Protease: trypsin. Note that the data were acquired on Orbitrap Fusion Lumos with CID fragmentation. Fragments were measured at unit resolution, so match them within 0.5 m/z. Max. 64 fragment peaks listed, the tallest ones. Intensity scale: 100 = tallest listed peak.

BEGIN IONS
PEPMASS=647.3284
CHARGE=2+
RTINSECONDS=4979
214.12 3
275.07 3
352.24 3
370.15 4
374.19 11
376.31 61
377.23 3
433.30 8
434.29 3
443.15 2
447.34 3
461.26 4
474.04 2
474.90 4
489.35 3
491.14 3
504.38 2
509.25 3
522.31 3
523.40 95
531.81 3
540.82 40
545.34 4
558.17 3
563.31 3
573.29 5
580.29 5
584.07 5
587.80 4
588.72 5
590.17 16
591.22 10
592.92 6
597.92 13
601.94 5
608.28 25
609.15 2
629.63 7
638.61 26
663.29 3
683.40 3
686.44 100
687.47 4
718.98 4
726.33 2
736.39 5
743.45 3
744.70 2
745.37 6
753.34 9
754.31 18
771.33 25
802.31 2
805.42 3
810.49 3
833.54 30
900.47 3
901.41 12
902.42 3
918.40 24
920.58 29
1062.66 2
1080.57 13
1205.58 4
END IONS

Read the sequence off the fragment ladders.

The neutral mass is 1292.642 Da for the 2+ precursor at m/z 647.3284.

The y ladder begins at 19.018 (water plus a proton) and is read from the C-terminus:
y1 376.31: +357.29 = K(+229.16)
y2 523.40: +147.09 = F
y3 686.44: +163.04 = Y
y4 833.54: +147.10 = F
y5 920.58: +87.04 = S
y6 1080.57: +159.99 = C(+57.02)
Last y ion to MH+: 213.08 = a gap that fits G + R, or N + V (order open)

b ladder as read from the N-terminus, with a proton (1.007) as the base:
b2 214.12: +213.11 = a gap that fits G + R, or N + V (order open)
b3 374.19: +160.07 = C(+57.02)
b4 461.26: +87.07 = S
b5 608.28: +147.02 = F
b6 771.33: +163.05 = Y
b7 918.40: +147.07 = F
The whole peptide (MH+ - H2O) lies 357.24 above the last b ion, matching K(+229.16)

From these steps alone: <213.11>C[Carbamidomethyl]SFYFK[TMT6plex].

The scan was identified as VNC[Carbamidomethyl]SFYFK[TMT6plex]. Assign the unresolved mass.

- VN: calculated 213.111, observed 213.11
Total: 1292.643 Da calculated, 1292.642 Da from the precursor.

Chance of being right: 0.99
Peak assignments: b2 at 214.12, b3 at 374.19, y1 at 376.31, y1 M+1 at 377.23, b4-H2O at 443.15, b4 at 461.26, y2 at 523.40, y6^2 at 540.82, a5 at 580.29, b5-H2O at 590.17, y7^2 at 597.92, b5 at 608.28, b5 M+1 at 609.15, precursor-H2O^2 at 638.61, y3 at 686.44, y3 M+1 at 687.47, b6-H2O at 753.34, b6-NH3 at 754.31, b6 at 771.33, y4 at 833.54, b7-H2O at 900.47, b7-NH3 at 901.41, b7-NH3 M+1 at 902.42, b7 at 918.40, y5 at 920.58, y6 at 1080.57